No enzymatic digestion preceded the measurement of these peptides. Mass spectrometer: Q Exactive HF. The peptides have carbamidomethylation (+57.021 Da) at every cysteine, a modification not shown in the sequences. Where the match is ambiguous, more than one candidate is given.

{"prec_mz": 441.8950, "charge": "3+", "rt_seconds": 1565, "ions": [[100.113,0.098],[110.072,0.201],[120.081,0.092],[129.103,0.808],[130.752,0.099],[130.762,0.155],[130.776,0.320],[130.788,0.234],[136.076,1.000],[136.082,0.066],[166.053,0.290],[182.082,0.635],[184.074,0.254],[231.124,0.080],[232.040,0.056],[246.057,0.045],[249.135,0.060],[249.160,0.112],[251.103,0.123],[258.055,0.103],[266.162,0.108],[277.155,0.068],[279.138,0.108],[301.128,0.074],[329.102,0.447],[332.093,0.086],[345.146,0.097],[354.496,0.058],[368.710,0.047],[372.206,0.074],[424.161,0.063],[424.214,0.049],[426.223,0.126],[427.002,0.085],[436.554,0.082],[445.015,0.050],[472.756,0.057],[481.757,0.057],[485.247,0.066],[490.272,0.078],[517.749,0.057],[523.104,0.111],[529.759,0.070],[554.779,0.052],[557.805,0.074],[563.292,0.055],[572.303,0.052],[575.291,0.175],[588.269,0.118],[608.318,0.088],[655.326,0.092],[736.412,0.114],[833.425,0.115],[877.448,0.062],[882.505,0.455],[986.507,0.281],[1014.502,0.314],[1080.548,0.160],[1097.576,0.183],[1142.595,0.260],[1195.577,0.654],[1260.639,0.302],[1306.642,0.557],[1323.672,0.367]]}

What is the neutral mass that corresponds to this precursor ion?
It is 1322.663 Da, since (m/z − 1.00728) × 3 gives that value.

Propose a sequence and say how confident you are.
KHKENVKDYY
Reliability: 99%
Alternatives: n/a

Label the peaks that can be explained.
imm(H) (110.072); imm(Y) (136.076); y1 (182.082); b2-17 (249.135); b2 (266.162); y2 (345.146); b6^2+ (368.710); b8-17^2+ (481.757); b8^2+ (490.272); y8^2+ (529.759); b9-17^2+ (563.292); y4 (588.269); b6 (736.412); b9 (1142.595); y9 (1195.577); precursor (1323.672)

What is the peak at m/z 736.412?
m/z 736.412 is due to b6, that is, the first 6 residues (KHKENV), charge 1+.

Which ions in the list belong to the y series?
y1, y2, y4, y8 and y9.

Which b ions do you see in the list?
b2, b6, b8 and b9.